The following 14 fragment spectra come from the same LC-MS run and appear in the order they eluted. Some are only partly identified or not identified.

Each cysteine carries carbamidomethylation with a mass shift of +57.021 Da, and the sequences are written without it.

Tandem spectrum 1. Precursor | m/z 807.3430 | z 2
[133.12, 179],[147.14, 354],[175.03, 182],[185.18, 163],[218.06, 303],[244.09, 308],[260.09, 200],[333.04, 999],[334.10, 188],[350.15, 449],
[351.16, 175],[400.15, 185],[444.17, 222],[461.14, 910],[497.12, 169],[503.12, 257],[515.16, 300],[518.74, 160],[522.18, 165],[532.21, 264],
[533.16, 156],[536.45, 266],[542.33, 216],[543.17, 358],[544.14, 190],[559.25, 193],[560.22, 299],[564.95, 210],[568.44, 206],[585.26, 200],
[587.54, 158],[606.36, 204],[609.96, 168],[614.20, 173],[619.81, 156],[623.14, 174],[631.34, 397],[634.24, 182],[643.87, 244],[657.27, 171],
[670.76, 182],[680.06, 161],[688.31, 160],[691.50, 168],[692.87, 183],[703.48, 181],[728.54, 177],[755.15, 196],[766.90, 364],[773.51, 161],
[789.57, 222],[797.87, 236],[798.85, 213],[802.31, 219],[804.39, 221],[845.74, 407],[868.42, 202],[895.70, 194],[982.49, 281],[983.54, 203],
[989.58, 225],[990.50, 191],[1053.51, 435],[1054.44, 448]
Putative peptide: CGDQVANSM[+15.9949]MNEIK isolated at M+1, probability 0.85; or CGDQVANSMM[+15.9949]NEIK isolated at M+1, probability 0.15
The peaks do not settle the modification site.
Fragment annotation, taking the likeliest candidate:
ion	m/z
a1+	133.12
y1+	147.14
b2+	218.06
y2+	260.09
b3+	333.04
b4-NH3+	444.17
b4+	461.14
a5+	532.21
b5-NH3+	543.17
b5+	560.22
b6-NH3+	614.20
b6+	631.34
y5+	634.24
precursor-H2O++	797.87
y7+	868.42
y8+	982.49
y8+ M+1	983.54
y9+	1053.51

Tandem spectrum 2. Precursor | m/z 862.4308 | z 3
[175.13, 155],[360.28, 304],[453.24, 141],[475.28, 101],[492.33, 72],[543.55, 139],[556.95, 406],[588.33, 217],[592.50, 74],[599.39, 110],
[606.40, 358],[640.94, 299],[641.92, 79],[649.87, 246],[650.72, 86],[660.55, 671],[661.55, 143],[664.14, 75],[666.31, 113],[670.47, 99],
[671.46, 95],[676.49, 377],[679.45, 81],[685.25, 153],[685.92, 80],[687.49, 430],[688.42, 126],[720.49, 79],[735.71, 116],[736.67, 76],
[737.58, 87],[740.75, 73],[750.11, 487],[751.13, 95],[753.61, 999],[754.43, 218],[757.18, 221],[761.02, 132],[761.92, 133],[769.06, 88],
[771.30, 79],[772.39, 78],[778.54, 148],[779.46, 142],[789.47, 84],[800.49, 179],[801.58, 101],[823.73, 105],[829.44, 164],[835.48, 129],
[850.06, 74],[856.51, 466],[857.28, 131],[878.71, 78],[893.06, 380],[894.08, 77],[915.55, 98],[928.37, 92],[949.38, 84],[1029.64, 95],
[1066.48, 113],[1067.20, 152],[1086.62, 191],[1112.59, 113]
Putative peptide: DSIHGRYPGEVSAEGNDIVIDGKR isolated at M+1, probability 0.99
Fragment annotation:
ion	m/z
y1+	175.13
y3+	360.28
b4+	453.24
y4+	475.28
b10++	556.95
y5+	588.33
b11++	606.40
b12-H2O++	640.94
b12++	649.87
b6+	666.31
b13-H2O++	676.49
b13++	685.25
y6+	687.49
y6+ M+1	688.42
b14-H2O++	740.75
b14++	750.11
y21+++	757.18
b15++	778.54
y7+	800.49
b7+	829.44
b16++	835.48
precursor-H2O+++	856.51
y17++	878.71
b17++	893.06
y8+	915.55
b18++	949.38
y9+	1029.64
y20++	1066.48
y10+	1086.62
b10+	1112.59

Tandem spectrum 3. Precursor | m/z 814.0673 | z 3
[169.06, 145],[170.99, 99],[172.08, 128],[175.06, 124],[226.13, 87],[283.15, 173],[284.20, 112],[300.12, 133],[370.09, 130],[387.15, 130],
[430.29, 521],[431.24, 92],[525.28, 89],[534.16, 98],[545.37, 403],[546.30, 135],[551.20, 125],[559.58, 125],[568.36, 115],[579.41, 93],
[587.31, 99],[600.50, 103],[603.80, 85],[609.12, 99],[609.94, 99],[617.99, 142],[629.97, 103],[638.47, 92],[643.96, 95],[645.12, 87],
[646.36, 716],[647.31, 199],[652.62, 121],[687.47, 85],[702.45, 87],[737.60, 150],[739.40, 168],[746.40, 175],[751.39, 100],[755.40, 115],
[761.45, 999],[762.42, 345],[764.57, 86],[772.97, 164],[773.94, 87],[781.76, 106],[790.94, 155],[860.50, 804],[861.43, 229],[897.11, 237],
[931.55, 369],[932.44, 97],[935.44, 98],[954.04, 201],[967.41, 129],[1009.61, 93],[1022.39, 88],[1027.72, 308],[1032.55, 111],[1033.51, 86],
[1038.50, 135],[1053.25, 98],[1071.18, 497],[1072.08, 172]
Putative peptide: GNQSFNYRAPVSSTAVDTN[+0.9840]GVVR, probability 0.95
Fragment annotation:
ion	m/z
b2+	172.08
y1+	175.06
b3-NH3+	283.15
b3+	300.12
b4+	387.15
y4+	430.29
y4+ M+1	431.24
y5+	545.37
y5+ M+1	546.30
b10++	568.36
y12++	603.80
b11++	617.99
y6+	646.36
y6+ M+1	647.31
y15++	737.60
b14-H2O++	746.40
b14++	755.40
y7+	761.45
y7+ M+1	762.42
b15++	790.94
y8+	860.50
y8+ M+1	861.43
y17++	897.11
y9+	931.55
y9+ M+1	932.44
y18++	954.04
b8+	967.41
y19++	1027.72
y10+	1032.55
y10+ M+1	1033.51
b9+	1038.50
y20++	1071.18

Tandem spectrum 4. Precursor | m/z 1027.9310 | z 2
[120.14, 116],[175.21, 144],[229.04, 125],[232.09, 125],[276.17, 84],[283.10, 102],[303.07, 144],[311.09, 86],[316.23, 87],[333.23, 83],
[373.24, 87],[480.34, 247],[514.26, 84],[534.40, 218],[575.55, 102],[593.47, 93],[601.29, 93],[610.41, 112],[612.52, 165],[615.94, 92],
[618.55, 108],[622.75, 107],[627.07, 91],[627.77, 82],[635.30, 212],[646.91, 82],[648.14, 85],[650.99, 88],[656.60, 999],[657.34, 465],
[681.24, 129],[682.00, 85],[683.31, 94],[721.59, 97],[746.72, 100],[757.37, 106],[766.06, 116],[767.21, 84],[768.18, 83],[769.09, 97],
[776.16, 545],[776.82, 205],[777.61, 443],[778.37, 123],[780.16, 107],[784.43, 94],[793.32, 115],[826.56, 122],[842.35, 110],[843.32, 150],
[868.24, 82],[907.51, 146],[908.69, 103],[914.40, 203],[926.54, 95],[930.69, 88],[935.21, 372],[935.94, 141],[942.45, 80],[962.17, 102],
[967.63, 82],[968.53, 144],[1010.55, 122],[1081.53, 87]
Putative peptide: NAPMGQTGCDDGPCIFTGR isolated at M+1, probability 0.99
Fragment annotation:
ion	m/z
imm F	120.14
y1+	175.21
y2+	232.09
b3+	283.10
y3-NH3+	316.23
y3+	333.23
y4+	480.34
y5+	593.47
b7-NH3+	683.31
b8+	757.37
y8+	907.51
y8+ M+1	908.69
y17++	935.21

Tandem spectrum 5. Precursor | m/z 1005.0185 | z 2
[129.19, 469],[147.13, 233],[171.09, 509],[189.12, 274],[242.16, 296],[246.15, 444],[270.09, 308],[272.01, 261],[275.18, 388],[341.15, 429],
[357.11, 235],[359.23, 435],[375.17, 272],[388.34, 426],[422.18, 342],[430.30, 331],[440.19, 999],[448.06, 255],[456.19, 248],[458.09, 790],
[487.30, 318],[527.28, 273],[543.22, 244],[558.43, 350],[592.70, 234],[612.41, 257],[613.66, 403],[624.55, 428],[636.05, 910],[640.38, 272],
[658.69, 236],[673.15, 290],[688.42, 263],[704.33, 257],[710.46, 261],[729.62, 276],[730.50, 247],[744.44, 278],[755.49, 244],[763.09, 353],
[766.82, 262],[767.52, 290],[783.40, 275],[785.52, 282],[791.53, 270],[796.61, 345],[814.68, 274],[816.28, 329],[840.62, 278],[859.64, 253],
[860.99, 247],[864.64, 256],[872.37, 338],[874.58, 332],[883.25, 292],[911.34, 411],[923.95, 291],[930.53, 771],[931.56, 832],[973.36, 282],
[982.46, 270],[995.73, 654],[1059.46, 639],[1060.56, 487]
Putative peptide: STTSVCLTVEGADEAVIKK isolated at M+1, probability 0.99
Fragment annotation:
ion	m/z
y1+	147.13
b2-H2O+	171.09
b2+	189.12
y2+	275.18
b4-H2O+	359.23
y3+	388.34
y4+	487.30
y5+	558.43
y14++	766.82
y7-NH3+	785.52
y9+	930.53
precursor-H2O++	995.73
y10+	1059.46
y10+ M+1	1060.56

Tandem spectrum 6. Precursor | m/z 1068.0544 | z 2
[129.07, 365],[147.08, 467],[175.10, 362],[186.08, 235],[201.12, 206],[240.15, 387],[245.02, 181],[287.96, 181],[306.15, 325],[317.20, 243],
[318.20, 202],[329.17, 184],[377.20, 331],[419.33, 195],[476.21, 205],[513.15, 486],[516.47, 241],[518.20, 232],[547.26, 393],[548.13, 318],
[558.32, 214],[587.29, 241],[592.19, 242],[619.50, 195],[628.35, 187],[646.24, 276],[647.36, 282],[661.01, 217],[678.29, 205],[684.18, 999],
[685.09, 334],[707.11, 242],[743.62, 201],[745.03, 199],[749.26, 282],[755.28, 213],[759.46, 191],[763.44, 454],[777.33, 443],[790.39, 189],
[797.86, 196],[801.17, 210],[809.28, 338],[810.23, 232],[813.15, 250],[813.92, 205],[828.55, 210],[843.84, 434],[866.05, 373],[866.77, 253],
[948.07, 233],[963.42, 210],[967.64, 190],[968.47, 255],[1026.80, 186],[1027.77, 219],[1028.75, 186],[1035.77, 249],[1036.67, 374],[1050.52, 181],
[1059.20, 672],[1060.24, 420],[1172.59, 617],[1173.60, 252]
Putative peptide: VTGFLGAMGKPQAISEAEATR isolated at M+1, probability 0.99
Fragment annotation:
ion	m/z
y1+	175.10
b2+	201.12
b3-H2O+	240.15
y3-H2O+	329.17
a4+	377.20
y4+	476.21
b5+	518.20
y5+	547.26
b7-H2O+	628.35
b7+	646.24
y14++	745.03
b8-H2O+	759.46
y7+	763.44
b8+	777.33
y16++	809.28
y19++	967.64
y11+	1172.59
y11+ M+1	1173.60

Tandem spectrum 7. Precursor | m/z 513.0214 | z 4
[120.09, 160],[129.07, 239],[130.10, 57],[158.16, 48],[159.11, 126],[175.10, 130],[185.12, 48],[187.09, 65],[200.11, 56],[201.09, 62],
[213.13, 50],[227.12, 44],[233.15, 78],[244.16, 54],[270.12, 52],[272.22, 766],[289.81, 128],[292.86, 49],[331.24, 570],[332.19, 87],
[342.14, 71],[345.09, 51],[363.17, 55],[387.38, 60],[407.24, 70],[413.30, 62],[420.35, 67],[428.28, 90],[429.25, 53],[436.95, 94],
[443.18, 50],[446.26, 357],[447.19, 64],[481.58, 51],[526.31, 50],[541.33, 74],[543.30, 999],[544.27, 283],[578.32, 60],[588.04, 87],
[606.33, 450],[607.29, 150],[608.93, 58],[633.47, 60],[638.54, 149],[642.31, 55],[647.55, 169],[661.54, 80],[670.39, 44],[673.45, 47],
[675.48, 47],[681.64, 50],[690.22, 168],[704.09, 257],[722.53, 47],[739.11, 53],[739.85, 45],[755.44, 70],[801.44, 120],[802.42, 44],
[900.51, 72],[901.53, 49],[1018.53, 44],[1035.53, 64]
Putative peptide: KAYGWPEDAKFLVPDGVR isolated at M+1, probability 0.99
Fragment annotation:
ion	m/z
imm F	120.09
y1-NH3+	158.16
imm W	159.11
y1+	175.10
b2+	200.11
y5++	272.22
y3+	331.24
b3+	363.17
b4+	420.35
y4-H2O+	428.28
y4+	446.26
y4+ M+1	447.19
y5-NH3+	526.31
y5+	543.30
y5+ M+1	544.27
a5+	578.32
b5+	606.33
b5+ M+1	607.29
y11++	608.93
b11-H2O++	638.54
y6+	642.31
b11++	647.55
y12++	673.45
b12++	704.09
y7+	755.44
b9+	1018.53

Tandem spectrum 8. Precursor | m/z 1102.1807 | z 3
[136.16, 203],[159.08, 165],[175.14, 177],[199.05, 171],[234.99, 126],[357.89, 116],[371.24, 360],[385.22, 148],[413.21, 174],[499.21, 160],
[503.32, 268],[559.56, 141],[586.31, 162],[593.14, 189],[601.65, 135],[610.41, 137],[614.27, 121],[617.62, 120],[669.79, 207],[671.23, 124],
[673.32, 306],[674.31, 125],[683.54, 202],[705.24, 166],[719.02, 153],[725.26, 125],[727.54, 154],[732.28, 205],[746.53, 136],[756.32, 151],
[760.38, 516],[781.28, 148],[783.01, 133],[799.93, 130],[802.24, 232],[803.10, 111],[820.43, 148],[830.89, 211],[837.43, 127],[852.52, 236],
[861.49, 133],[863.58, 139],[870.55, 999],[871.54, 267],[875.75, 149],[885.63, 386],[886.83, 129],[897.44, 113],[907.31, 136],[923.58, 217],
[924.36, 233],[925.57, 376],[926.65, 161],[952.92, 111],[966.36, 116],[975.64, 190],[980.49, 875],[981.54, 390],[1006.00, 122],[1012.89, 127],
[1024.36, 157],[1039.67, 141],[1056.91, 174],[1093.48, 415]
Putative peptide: WGM[+15.9949]SDKVGPVEYAQPEGESFLGYSSSQPVR isolated at M+1, probability 0.95
Fragment annotation:
ion	m/z
imm Y	136.16
imm W	159.08
y1+	175.14
y3+	371.24
y4+	499.21
y5+	586.31
b5+	593.14
y6+	673.32
y6+ M+1	674.31
b12++	683.54
b13++	719.02
y7+	760.38
b14++	783.01
b7+	820.43
y16++	870.55
y8+	923.58
b17++	924.36
y17-H2O++	925.57
y9+	980.49
y9+ M+1	981.54
y10+	1093.48

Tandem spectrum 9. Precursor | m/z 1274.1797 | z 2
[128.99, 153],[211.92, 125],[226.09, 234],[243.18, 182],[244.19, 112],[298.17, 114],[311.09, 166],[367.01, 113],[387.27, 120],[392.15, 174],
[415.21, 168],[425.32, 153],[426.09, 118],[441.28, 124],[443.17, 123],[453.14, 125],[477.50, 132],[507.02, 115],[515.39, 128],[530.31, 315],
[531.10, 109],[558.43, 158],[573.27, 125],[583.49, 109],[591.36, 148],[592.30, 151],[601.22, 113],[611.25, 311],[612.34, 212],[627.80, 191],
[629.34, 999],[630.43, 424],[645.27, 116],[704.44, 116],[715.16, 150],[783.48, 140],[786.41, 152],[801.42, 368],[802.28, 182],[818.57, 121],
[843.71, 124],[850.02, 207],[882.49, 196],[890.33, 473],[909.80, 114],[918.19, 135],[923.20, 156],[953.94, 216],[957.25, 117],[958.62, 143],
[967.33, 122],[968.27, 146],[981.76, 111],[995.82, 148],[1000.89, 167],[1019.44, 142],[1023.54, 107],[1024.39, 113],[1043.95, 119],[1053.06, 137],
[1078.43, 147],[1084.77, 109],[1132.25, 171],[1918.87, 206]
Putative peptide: KGGTVSVPGVYVGMGDKLPIGAAMNK isolated at M+1, probability 0.90
Fragment annotation:
ion	m/z
b3-NH3+	226.09
b3+	243.18
y3+	392.15
a5+	415.21
b5-H2O+	425.32
b5+	443.17
b6+	530.31
y6-H2O+	573.27
y6+	591.36
b7-H2O+	611.25
b7+	629.34
b7+ M+1	630.43
y7+	704.44
b9+	783.48
y8+	801.42
y8+ M+1	802.28
b10+	882.49

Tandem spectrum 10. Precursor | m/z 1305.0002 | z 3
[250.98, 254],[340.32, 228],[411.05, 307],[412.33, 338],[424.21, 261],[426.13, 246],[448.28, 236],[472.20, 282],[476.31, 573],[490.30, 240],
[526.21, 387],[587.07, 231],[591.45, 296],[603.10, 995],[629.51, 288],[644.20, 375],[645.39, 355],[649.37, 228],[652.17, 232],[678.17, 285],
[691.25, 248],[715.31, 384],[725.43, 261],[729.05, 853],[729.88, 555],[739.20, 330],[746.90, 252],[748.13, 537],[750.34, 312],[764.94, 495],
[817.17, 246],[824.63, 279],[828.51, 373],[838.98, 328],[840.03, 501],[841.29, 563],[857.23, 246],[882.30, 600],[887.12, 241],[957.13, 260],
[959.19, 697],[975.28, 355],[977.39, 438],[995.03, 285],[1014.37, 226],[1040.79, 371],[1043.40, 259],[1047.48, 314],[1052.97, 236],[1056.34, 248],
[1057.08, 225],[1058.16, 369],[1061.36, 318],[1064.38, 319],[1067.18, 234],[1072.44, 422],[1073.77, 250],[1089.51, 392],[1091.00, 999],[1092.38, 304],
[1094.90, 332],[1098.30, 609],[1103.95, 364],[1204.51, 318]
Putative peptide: KVFPN[+0.9840]GAGGYVQPEITAPQTQAQAPGVPASSALSDLTSR isolated at M+1, probability 0.20; or KVFPNGAGGYVQPEITAPQTQAQ[+0.9840]APGVPASSALSDLTSR isolated at M+1, probability 0.05
Fragment annotation, taking the likeliest candidate:
ion	m/z
b4+	472.20
y4+	476.31
b5+	587.07
y5+	591.45
b6+	644.20
y6+	678.17
b7+	715.31
y21++	1043.40
y12+	1204.51

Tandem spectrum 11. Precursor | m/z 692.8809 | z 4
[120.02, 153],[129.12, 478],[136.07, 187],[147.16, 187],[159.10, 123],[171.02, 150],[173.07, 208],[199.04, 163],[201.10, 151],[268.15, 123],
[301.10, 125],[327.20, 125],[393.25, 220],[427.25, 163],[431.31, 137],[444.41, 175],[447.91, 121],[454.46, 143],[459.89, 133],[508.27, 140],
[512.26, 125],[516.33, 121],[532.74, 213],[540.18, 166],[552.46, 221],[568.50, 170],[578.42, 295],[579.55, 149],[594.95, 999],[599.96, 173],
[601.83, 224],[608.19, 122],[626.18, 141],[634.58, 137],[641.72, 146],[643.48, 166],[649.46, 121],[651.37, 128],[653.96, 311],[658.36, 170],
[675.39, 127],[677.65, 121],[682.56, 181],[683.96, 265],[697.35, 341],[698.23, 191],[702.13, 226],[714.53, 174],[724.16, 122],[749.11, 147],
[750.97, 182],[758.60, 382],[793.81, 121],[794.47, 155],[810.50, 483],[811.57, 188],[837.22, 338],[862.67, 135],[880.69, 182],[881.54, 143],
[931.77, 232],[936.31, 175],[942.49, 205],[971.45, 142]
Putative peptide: AAKPTLDLPTSSALSIVAN[+0.9840]GPANFAGRK, probability 0.50; or AAKPTLDLPTSSALSIVANGPAN[+0.9840]FAGRK, probability 0.40
The peaks do not settle the modification site.
Fragment annotation, taking the likeliest candidate:
ion	m/z
imm F	120.02
y1-H2O+	129.12
b3++	136.07
y1+	147.16
y4+	431.31
b9++	454.46
y5+	578.42
y5+ M+1	579.55
y20+++	653.96
b14++	683.96
b7+	697.35
b7+ M+1	698.23
y14++	702.13
y15++	758.60
b8+	810.50
b8+ M+1	811.57
y17++	837.22
y19++	931.77

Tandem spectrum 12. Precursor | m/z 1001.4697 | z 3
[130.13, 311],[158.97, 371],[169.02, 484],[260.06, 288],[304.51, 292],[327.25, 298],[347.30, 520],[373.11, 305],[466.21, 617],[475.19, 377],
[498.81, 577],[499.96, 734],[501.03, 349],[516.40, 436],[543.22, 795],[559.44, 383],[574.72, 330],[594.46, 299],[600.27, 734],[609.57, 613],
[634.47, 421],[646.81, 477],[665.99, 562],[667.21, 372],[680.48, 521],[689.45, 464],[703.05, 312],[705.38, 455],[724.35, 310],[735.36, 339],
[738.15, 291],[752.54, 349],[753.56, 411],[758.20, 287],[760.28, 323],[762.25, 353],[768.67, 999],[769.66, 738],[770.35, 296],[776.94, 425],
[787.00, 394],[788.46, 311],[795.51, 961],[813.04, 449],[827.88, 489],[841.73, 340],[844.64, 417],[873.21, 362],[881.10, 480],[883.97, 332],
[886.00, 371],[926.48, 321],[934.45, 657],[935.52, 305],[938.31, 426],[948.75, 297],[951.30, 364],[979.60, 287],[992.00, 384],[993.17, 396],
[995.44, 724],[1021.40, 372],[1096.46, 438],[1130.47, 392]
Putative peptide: AAWHPLEEPVSMQLVGCTPYEMGEAAK isolated at M+1, probability 0.99
Fragment annotation:
ion	m/z
imm W	158.97
b4+	466.21
y5+	475.19
b9++	516.40
b11++	609.57
y7+	735.36
b14++	795.51
y15++	827.88
b8+	934.45
b8+ M+1	935.52
y9+	995.44
y10+	1096.46
b10+	1130.47

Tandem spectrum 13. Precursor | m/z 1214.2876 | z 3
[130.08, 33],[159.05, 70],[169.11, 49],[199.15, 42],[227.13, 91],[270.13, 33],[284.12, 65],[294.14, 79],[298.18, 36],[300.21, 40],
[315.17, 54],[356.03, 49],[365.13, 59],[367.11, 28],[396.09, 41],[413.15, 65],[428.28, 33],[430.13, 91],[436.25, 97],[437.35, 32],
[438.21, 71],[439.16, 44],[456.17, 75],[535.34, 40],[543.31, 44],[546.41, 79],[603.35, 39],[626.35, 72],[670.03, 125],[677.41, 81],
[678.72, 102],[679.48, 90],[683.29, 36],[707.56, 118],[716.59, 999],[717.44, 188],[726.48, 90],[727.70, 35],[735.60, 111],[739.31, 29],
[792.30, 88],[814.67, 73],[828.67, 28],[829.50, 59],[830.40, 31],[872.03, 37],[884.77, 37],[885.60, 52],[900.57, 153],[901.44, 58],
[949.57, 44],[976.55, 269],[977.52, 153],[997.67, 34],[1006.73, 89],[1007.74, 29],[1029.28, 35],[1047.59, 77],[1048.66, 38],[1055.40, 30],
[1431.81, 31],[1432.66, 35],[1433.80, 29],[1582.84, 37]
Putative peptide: IRYLGPEAPEETLLWQDPVPEGTAPSDAAVAAFK isolated at M+2, probability 0.98
Fragment annotation:
ion	m/z
y1-NH3+	130.08
imm W	159.05
b2+	270.13
y2+	294.14
y3+	365.13
y4+	436.25
y4+ M+1	437.35
y5+	535.34
b4+	546.41
b5+	603.35
b12-H2O++	670.03
y7+	677.41
b12++	678.72
y15-H2O++	707.56
y15++	716.59
b13-H2O++	726.48
b13++	735.60
y8+ or b14++	792.30
y17++	814.67
b7+	829.50
b7+ M+1	830.40
y18++	872.03
b8+	900.57
b8+ M+1	901.44
y10+	976.55
y10+ M+1	977.52
b17++	1006.73
y20++	1029.28
y11+	1047.59
y11+ M+1	1048.66
y15+	1431.81
y15+ M+1	1432.66
b14+	1582.84

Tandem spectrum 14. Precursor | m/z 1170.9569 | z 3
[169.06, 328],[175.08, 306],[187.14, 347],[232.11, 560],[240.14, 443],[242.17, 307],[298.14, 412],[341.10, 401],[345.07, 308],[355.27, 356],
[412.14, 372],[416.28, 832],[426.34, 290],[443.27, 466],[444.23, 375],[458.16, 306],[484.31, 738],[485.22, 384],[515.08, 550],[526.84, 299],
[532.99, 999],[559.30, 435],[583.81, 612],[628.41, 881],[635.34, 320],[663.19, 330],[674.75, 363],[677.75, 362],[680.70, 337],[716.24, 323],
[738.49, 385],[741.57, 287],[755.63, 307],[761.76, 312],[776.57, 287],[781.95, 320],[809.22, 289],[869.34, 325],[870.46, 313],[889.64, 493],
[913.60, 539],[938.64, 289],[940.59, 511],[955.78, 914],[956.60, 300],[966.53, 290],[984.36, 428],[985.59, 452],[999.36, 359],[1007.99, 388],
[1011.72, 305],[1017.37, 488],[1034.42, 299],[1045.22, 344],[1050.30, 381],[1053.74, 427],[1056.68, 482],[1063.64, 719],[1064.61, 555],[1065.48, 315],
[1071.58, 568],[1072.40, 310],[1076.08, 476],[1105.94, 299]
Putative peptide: VTGVTVEGDRATVSVEPAAGGAAETLSADAVLVAIGR isolated at M+1, probability 0.90
Fragment annotation:
ion	m/z
y1+	175.08
y2+	232.11
y3+	345.07
y4+	416.28
b5+	458.16
y6+	628.41
y9+	913.60
y21++	955.78
y10-H2O+	966.53
y11+	1071.58
y11+ M+1	1072.40

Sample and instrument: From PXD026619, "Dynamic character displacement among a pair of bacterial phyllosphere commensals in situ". Species in the dataset: Rhizobium sp. Leaf68 and Sphingomonas sp. Leaf257. The digest was prepared with trypsin. Instrument: Orbitrap Fusion (fragmentation by HCD). Fragment m/z values are accurate only to about 0.5.